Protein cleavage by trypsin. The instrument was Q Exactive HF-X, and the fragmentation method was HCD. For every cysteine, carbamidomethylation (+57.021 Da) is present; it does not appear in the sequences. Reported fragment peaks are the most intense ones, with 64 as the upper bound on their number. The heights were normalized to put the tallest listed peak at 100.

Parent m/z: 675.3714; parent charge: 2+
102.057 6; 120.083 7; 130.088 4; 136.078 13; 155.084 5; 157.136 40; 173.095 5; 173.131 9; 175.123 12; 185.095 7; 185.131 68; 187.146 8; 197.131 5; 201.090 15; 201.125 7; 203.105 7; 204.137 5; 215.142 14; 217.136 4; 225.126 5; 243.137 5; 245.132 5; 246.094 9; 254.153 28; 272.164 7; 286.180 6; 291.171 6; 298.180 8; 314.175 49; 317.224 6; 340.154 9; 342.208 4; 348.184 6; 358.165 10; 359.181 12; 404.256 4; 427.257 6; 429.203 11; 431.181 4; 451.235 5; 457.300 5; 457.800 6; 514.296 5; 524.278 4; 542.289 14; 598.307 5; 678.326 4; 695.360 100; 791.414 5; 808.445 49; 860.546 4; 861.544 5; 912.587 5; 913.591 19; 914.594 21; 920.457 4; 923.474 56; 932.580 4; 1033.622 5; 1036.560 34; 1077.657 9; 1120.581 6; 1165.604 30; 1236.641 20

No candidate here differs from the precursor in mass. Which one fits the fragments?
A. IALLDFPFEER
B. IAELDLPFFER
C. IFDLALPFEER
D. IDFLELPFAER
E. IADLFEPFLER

B: IAELDLPFFER. b and y ions with a match: 3 for A, 13 for B, 1 for C, 1 for D and 3 for E.

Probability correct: 0.99
Peak identities:
imm. E	102.057
imm. F	120.083
a2	157.136
int AE-CO	173.095
y1	175.123
b2	185.131
int AE	201.090
int EL-CO	215.142
int PF-CO	217.136
int EL-H2O	225.126
int EL	243.137
int PF	245.132
a3	286.180
b3	314.175
int ELD-H2O	340.154
int LDL	342.208
y5^2+	348.184
int ELD	358.165
b4	427.257
int AELD	429.203
y3	451.235
a5	514.296
b5-H2O	524.278
b5	542.289
y4	598.307
y5	695.360
y6-NH3	791.414
y6	808.445
y7	923.474
y8	1036.560
y9	1165.604
y10	1236.641